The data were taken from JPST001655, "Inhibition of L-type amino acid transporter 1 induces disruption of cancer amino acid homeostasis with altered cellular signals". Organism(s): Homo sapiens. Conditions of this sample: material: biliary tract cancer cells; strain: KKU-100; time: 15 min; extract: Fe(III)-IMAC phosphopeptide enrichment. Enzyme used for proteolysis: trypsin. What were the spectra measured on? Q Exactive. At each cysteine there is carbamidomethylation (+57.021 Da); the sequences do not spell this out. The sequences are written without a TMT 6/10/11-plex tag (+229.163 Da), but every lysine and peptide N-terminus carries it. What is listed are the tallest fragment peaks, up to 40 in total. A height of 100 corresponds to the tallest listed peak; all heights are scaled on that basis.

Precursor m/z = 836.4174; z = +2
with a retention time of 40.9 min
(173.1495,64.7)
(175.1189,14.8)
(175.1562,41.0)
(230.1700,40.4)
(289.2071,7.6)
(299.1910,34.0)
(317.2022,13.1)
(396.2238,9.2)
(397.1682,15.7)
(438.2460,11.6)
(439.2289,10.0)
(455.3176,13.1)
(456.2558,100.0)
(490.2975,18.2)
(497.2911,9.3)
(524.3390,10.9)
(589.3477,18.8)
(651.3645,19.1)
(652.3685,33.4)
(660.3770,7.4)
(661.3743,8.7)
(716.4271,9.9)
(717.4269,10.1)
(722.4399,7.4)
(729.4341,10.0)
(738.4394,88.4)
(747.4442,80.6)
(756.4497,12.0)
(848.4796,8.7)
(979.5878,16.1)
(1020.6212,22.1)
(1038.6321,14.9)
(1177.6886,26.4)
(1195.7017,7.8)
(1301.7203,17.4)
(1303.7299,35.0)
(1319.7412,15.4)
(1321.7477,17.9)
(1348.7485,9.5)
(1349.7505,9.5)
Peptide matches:
1. S[+79.9663]PTPKS[+79.9663]PPSR [85%]
2. none of these [15%]
Modified residues: phosphorylation on S1 and phosphorylation on S6
Calculated monoisotopic mass: 1670.8200 Da
Error: +0.2 ppm
From protein: Alpha-parvin (PARVA, Q9NVD7)
Taxon: Homo sapiens
Residues the ladder does not order: P2-S6, P7-S9
Annotation: [(175.12, "y1"), (230.17, "tag ion"), (397.17, "b1"), (438.25, "y4-H2O"), (439.23, "y4-NH3"), (456.26, "y4"), (490.30, "y7-H3PO4 2+"), (497.29, "b3-H3PO4"), (589.35, "y9-H3PO4 2+"), (979.59, "y7-H3PO4"), (1177.69, "y9-H3PO4")]